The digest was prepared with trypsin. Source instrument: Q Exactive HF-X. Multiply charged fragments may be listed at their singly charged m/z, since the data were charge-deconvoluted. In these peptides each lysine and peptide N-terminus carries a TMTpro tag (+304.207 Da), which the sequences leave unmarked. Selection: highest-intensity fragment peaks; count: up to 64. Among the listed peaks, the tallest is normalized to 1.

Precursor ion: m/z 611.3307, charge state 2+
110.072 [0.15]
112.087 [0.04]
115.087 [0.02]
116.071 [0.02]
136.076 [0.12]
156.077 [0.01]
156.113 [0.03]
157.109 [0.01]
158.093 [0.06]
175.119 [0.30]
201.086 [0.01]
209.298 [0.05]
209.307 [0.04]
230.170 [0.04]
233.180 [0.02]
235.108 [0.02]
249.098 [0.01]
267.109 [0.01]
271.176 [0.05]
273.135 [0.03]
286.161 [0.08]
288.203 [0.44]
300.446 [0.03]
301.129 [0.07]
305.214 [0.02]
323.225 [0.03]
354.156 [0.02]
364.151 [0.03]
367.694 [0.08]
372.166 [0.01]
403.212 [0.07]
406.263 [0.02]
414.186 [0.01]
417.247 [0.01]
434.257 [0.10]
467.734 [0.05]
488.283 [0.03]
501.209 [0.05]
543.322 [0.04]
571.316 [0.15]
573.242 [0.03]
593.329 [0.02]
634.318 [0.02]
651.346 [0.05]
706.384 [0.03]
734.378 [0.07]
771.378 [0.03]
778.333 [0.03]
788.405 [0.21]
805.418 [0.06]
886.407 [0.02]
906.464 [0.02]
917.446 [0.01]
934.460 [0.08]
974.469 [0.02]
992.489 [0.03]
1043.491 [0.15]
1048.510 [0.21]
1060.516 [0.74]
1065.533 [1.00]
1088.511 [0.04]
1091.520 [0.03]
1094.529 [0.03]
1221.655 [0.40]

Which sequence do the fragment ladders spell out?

Charge 2+ and m/z 611.3307 put the neutral mass of the precursor at 1220.647 Da.

The y series is read from the C-terminus and starts from water plus a proton (19.018):
y1 175.119: +156.101 = R
y2 288.203: +113.084 = L/I
y3 417.247: +129.044 = E
y4 488.283: +71.036 = A
y5 651.346: +163.063 = Y
y6 788.405: +137.059 = H
Going from the last y ion to the whole peptide (MH+): 433.25 = E with the terminal +304.21

b ladder, read from the N-terminal end, beginning with a proton (1.007):
b1 434.257: +433.250 = E with the terminal +304.21
b2 571.316: +137.059 = H
b3 734.378: +163.062 = Y
b4 805.418: +71.040 = A
b5 934.460: +129.042 = E
Gap between the last b ion and the whole peptide (MH+, less water): 269.18 = possibly L/I + R

The matched peptide is EHYAELR, calculated mass 1220.647 Da. The ladders do not distinguish L from I.

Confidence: 99%
Assigned peaks:
110.07: Imm-H
112.09: Imm-R-NH3
136.08: Imm-Y
157.11: y1-H2O
158.09: y1-NH3
175.12: y1
271.18: y2-NH3
288.20: y2
305.21: whole tag
364.15: int(YAE)
372.17: int(HYA)
403.21: b4(2+)
406.26: a1
417.25: y3
434.26: b1
467.73: b5(2+)
488.28: y4
501.21: int(HYAE)
543.32: a2
571.32: b2
634.32: y5-NH3
651.35: y5
706.38: a3
734.38: b3
771.38: y6-NH3
788.41: y6
805.42: b4
906.46: a5
934.46: b5
1221.66: precursor